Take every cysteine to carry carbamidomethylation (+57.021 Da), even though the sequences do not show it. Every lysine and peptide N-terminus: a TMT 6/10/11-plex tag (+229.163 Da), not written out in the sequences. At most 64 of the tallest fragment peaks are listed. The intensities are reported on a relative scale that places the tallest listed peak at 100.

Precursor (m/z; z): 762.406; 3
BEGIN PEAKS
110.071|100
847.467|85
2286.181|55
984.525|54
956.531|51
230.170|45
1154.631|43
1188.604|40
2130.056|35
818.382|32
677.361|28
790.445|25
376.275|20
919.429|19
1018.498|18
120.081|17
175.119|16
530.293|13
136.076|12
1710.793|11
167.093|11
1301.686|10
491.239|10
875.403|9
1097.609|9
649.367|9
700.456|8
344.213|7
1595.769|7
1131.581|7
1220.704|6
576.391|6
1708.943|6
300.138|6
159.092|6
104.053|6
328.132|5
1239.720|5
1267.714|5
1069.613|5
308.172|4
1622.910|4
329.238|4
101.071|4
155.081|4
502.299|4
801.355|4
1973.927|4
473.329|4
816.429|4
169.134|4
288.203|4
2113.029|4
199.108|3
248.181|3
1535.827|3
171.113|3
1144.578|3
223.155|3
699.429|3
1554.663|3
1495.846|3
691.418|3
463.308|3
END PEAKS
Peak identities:
Imm-H	110.071
b5	847.467
b6	984.525
a6	956.531
tag ion	230.170
b8	1154.631
y11	1188.604
y7	818.382
b3	677.361
b4	790.445
y8	919.429
y9	1018.498
Imm-F	120.081
y1	175.119
b2	530.293
y12	1301.686
y4	491.239
b7	1097.609
a3	649.367
b1	344.213
y10	1131.581
Imm-W	159.092
Imm-M	104.053
a9	1239.720
b9	1267.714
a7	1069.613
int(LGH)	308.172
Imm-Q	101.071
a2	502.299
y7-NH3	801.355
int(TP)	199.108
int(LG)	171.113
Likeliest peptide: NWFLGHLGLVTPTEQGMR, confident, 99%
Theoretical neutral mass: 2284.1989 Da | Share of listed intensity explained: 72% | Backbone bonds with an ion: 13 of 17 | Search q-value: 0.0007 | From protein: Isoform CYP4F3B of Cytochrome P450 4F3 (CYP4F3, Q08477-2) | Species: Homo sapiens | Residues whose order the peaks leave open: P12-E14, Q15-M17

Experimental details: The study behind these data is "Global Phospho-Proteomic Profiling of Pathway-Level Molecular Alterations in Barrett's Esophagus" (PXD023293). Sample organism: Homo sapiens. Experimental condition: material: esophageal biopsy; multiplexed: Barrett's esophagus, paired adjacent normal and non-Barrett's control biopsies. The proteins underwent trypsin digestion. MS/MS acquired on Q Exactive HF-X. These are deconvoluted peaks, so an ion of higher charge, the precursor included, can appear at its 1+ m/z.